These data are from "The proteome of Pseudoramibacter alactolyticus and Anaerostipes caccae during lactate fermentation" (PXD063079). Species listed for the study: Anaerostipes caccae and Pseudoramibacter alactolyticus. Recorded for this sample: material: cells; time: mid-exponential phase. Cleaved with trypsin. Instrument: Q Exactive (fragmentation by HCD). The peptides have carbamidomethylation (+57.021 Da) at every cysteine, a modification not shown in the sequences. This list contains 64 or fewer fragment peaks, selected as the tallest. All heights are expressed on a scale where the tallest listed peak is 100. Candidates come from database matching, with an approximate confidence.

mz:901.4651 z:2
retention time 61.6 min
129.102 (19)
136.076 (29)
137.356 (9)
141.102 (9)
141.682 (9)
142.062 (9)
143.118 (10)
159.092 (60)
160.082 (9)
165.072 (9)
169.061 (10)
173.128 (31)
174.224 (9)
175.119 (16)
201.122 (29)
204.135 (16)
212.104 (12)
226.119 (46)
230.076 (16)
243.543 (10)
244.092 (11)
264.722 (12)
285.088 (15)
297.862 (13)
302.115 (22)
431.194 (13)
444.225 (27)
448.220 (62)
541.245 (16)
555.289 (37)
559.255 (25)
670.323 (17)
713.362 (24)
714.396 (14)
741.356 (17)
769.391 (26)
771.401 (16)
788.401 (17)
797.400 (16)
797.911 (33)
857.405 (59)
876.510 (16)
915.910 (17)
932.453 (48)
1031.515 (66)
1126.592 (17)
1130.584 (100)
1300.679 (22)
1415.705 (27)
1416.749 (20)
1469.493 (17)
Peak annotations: 204.135: y2, 555.289: y5, 670.323: y6, 769.391: y7, 932.453: y8, 1031.515: y9, 1130.584: y10, 1300.679: y12, 1415.705: y13, 201.122: b2, 559.255: b5, 771.401: b7, 129.102: y1-H2O, 541.245: b5-H2O, 173.128: a2, 302.115: internal WN(deam), 136.076: immonium Y, 159.092: immonium W
Peptide: SLWN(deam)GIVVYVDHVDGK
Match confidence: very high
Mods: deamidation on N4; Formula: C83H124N20O25; Calculated mass: 1800.9046 Da; Error: +6.1 ppm; Share of listed intensity explained: 50%; Protein: Electron transfer flavoprotein FAD-binding domain protein (etfA, B0MCR0); Organism: Anaerostipes caccae; Measured neutral mass: 1800.916 Da; Stretches of unproven order: S1-L2, H12-D14, G15-K16